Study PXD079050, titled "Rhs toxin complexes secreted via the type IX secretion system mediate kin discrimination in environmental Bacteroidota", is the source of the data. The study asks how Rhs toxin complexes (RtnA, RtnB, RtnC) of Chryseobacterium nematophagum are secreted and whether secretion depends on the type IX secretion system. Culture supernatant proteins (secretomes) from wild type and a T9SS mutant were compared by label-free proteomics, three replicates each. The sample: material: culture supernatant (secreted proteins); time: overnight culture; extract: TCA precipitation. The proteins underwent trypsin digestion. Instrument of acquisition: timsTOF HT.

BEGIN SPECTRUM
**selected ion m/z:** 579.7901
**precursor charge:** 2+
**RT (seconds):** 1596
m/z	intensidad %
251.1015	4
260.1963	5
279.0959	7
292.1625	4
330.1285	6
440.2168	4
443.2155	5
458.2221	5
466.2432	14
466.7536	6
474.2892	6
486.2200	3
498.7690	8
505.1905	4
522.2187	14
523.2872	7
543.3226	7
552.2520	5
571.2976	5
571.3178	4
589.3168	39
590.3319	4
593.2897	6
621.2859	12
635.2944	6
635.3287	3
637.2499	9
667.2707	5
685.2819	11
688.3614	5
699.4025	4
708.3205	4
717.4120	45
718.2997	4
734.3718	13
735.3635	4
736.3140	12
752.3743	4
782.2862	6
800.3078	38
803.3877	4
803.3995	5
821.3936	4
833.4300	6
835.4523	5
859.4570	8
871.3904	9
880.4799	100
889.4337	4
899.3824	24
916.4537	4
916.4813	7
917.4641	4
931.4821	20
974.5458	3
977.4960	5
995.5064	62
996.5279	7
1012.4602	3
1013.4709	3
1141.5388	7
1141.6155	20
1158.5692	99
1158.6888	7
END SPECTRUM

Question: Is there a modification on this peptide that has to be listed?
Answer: The answer is no.

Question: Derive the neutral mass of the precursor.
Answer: Mass (neutral) 1157.566 Da, computed as (m/z − 1.00728) × 2.

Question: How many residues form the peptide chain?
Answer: It has 9 residues.

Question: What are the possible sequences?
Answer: YDYKDDVLK
Confidence in the match: very strong, 99%
Next best: nothing close

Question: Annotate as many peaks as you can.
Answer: {"260.1963": "y2", "474.2892": "y4", "589.3168": "y5", "717.4120": "y6", "880.4799": "y7", "995.5064": "y8", "279.0959": "b2", "685.2819": "b5", "800.3078": "b6", "899.3824": "b7", "1012.4602": "b8", "699.4025": "y6-H2O", "977.4960": "y8-H2O", "667.2707": "b5-H2O", "251.1015": "a2", "1158.5692": "p", "292.1625": "int YK", "330.1285": "int DDV", "443.2155": "int DDVL", "458.2221": "int KDDV", "522.2187": "int DYKD", "1013.4709": "b8 iso1"}

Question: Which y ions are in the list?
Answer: y2, y4, y5, y6, y7 and y8.

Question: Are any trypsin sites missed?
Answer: 1, C-terminal to K4.

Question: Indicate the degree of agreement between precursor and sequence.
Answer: We calculate m/z 579.7875, so the error is +4.5 ppm.

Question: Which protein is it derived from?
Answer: Aminopeptidase N (D1631_07775, A0A3M7TEW1), residues 101 to 109; it is shared, with other genes numbering 1.